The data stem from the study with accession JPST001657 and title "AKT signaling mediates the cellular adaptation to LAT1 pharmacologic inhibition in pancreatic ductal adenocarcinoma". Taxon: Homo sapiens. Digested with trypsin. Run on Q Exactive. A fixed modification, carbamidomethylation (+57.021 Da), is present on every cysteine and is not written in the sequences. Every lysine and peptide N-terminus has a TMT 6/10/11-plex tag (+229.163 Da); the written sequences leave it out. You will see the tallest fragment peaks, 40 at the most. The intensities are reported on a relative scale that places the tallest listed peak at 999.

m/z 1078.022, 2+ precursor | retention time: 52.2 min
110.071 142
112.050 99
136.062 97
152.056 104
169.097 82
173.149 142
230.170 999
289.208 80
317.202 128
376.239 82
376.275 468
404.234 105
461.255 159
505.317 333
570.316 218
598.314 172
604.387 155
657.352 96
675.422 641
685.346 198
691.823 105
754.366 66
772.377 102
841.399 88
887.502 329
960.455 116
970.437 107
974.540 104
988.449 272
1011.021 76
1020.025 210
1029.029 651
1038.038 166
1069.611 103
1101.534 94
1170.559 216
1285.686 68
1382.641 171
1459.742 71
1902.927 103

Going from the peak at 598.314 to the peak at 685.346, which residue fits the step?
A gap of 87.032 fits serine (S), residue mass 87.032.

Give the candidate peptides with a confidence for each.
1. SSGHSSSELS[Phospho]PDAVEK [firm, 99%]

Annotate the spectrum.
230.170 -> intact tag, 1029.029 -> precursor-H3PO4++, 675.422 -> y4+, 376.275 -> y1+, 505.317 -> y2+, 887.502 -> y6+, 988.449 -> b8+, 570.316 -> a4+, 1170.559 -> b10-H3PO4+, 685.346 -> b5+, 598.314 -> b4+, 1382.641 -> b12-H3PO4+, 461.255 -> b3+, 604.387 -> y3+, 110.071 -> immonium H, 317.202 -> b1+, 960.455 -> a8+, 970.437 -> b8-H2O+, 404.234 -> b2+, 691.823 -> b12-H3PO4++, 1069.611 -> y8-H3PO4+, 772.377 -> b6+, 657.352 -> a5+, 1101.534 -> b9+, 841.399 -> b7-H2O+, 376.239 -> a2+, 289.208 -> a1+, 1459.742 -> y12-H3PO4+, 1285.686 -> y10-H3PO4+, 754.366 -> b6-H2O+

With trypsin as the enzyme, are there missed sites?
None present.